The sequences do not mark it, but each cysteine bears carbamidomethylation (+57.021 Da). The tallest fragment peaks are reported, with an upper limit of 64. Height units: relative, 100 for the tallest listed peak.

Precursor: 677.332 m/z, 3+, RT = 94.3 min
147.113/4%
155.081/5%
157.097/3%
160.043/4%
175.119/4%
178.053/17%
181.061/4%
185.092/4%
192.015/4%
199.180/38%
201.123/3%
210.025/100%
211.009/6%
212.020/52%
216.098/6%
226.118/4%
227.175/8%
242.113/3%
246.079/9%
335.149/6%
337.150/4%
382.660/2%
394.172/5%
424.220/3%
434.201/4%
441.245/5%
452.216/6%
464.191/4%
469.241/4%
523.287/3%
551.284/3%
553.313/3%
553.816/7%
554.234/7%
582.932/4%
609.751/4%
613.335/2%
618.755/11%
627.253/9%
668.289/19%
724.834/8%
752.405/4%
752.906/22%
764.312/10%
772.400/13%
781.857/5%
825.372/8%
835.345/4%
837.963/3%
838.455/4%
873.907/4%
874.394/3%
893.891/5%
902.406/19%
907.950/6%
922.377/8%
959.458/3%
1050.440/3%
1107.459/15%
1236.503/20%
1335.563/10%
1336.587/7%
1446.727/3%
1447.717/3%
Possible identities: {"LIGPSNLVEGQSAHYECR": "confident, 99%"}
Mods: only the fixed ones
Chemical formula: C86H136N26O29S
Bonds covered: 16 of 17
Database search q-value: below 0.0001
Protein match: Titin (sls, Q9I7U4)
Protein positions: 1830-1847
Species: Drosophila melanogaster
Measured neutral mass: 2028.974 Da
Residues the ladder does not order: none
Fragment assignments: 199.180 = a2; 1236.503 = y10; 902.406 = y16^2+; 668.289 = y11^2+; 1107.459 = y9; 618.755 = y10^2+; 764.312 = y5; 1335.563 = y11; 627.253 = y4; 227.175 = b2; 922.377 = y7; 825.372 = y14^2+; 724.834 = y12^2+; 554.234 = y9^2+; 335.149 = y2; 781.857 = y13^2+; 893.891 = y16-NH3^2+; 835.345 = y6; 582.932 = y15^3+; 175.119 = y1; 609.751 = y10-H2O^2+; 464.191 = y3; 1050.440 = y8; 242.113 = internal-GPS; 382.660 = y5^2+

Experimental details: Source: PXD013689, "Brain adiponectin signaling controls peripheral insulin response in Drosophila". Species: Drosophila melanogaster. Recorded for this sample: material: whole larvae lysate; extract: anti-Myc immunoprecipitation. The protein sample was treated with trypsin for digestion. Instrument = Q Exactive.